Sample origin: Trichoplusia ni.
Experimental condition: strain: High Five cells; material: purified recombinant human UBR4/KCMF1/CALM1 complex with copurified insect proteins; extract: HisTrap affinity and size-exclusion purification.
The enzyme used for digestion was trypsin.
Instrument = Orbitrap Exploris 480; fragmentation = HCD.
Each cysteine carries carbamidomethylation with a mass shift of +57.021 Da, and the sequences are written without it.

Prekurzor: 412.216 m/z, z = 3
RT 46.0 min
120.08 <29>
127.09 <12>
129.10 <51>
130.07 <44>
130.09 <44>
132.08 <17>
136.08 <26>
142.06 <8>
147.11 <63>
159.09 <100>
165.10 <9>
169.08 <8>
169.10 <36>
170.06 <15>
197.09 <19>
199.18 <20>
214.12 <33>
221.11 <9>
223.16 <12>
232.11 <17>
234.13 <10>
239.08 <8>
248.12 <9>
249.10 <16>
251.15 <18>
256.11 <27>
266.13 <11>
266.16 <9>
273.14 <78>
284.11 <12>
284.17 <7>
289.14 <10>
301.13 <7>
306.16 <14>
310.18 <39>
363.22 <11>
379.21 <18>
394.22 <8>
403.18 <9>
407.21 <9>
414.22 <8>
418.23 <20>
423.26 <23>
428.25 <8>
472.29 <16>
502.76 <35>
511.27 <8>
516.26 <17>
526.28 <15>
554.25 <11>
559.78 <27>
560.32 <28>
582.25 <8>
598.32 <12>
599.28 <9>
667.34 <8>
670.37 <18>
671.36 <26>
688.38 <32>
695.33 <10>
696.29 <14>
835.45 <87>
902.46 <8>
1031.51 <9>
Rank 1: VNWFQHLYK
Conf.: 99%
Also possible: nothing close
Calculated mass: 1233.6295 Da | Explained intensity: 64% | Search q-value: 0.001
Labelled peaks: imm(W) at 159.09; y6+ at 835.45; NW-CO internal at 273.14; y1+ at 147.11; y1-H2O+ at 129.10; y1-NH3+ at 130.09; y2+ at 310.18; y7-NH3++ at 502.76; b2+ at 214.12; y5+ at 688.38; imm(F) at 120.08; y4+ at 560.32; y8-NH3++ at 559.78; y5-NH3+ at 671.36; imm(Y) at 136.08; y3+ at 423.26; y6++ at 418.23; b2-NH3+ at 197.09; HL internal at 251.15; QHL internal at 379.21; FQHL internal at 526.28; HL-CO internal at 223.16; QH internal at 266.13; WFQH internal at 599.28; HLY internal at 414.22; y7++ at 511.27; NW internal at 301.13